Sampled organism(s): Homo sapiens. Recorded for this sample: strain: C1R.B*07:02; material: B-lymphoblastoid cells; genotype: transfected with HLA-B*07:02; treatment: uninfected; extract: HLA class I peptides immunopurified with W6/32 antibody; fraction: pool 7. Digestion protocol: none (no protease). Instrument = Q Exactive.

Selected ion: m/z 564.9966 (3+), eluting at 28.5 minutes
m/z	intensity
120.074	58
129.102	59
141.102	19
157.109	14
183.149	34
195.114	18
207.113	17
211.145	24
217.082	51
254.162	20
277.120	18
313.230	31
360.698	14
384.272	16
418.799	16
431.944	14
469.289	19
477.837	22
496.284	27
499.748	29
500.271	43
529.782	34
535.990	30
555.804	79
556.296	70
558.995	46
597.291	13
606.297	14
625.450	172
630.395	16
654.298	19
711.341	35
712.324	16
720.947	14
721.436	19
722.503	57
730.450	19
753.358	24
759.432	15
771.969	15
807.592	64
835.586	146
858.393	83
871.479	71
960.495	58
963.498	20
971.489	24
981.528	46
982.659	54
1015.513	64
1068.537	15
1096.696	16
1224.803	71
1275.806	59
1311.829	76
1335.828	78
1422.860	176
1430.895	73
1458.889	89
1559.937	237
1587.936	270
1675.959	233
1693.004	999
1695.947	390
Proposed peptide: VKRLKPLFNKSFES (confidence 99%)
Chemical formula: C79H129N21O20
Precursor error: -2.5 ppm
Cleavages seen: 10 of 13
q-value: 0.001
Protein: Cation-dependent mannose-6-phosphate receptor (M6PR, P20645)
Protein's organism: Homo sapiens
Neutral mass: 1691.968 Da
Order not fixed by the main ion series: V1-R3, L4-K5
Peaks accounted for:
120.074	58	?
129.102	59	?
141.102	19	?
157.109	14	?
183.149	34	?
195.114	18	?
207.113	17	?
211.145	24	b2-NH3
217.082	51	y2-H2O
254.162	20	?
277.120	18	?
313.230	31	b5++
360.698	14	?
384.272	16	b3
418.799	16	?
431.944	14	?
469.289	19	?
477.837	22	?
496.284	27	?
499.748	29	?
500.271	43	?
529.782	34	?
535.990	30	?
555.804	79	?
556.296	70	?
558.995	46	precursor-H2O+++
597.291	13	y5
606.297	14	?
625.450	172	b5
630.395	16	?
654.298	19	?
711.341	35	y6
712.324	16	?
720.947	14	b12-H2O++
721.436	19	b12-NH3++
722.503	57	b6
730.450	19	?
753.358	24	?
759.432	15	?
771.969	15	?
807.592	64	a7
835.586	146	b7
858.393	83	y7
871.479	71	?
960.495	58	?
963.498	20	?
971.489	24	y8
981.528	46	?
982.659	54	b8
1015.513	64	?
1068.537	15	y9
1096.696	16	b9
1224.803	71	b10
1275.806	59	?
1311.829	76	b11
1335.828	78	?
1422.860	176	?
1430.895	73	a12
1458.889	89	b12
1559.937	237	a13
1587.936	270	b13
1675.959	233	?
1693.004	999	?
1695.947	390	?